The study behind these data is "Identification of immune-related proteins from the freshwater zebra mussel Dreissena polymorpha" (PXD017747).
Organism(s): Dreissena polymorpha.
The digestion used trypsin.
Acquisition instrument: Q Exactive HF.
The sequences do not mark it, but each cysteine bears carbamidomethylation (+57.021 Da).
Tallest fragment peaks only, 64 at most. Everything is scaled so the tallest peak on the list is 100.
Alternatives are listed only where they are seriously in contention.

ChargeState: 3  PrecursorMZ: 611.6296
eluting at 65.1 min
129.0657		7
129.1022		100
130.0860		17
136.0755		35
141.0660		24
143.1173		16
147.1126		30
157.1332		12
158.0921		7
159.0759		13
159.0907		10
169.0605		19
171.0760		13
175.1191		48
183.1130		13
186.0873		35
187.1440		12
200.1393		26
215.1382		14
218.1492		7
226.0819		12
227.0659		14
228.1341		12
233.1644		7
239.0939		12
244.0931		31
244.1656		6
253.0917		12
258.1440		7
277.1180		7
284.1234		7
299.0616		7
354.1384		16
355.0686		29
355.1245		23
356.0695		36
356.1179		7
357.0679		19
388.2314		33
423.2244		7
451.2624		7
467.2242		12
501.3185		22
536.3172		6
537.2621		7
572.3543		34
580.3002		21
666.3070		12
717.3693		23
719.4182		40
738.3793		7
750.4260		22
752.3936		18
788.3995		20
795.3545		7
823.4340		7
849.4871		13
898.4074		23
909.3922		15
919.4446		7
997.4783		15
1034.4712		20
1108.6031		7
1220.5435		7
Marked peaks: 147.1126 y1 | 423.2244 y3 | 537.2621 y4 | 666.3070 y5 | 795.3545 y6 | 909.3922 y7 | 752.3936 b6 | 823.4340 b7 | 129.1022 y1-H2O | 130.0860 y1-NH3 | 258.1440 y2-H2O
ID: KFTLFDATNEENFEK
Match confidence: 90%
Modified residues: none; Formula: C83H121N19O28; Error: +2.2 ppm; Cleavages seen: 8 of 14; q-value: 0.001; Measured neutral mass: 1831.867 Da; Residues whose order the peaks leave open: K1-D6, F13-E14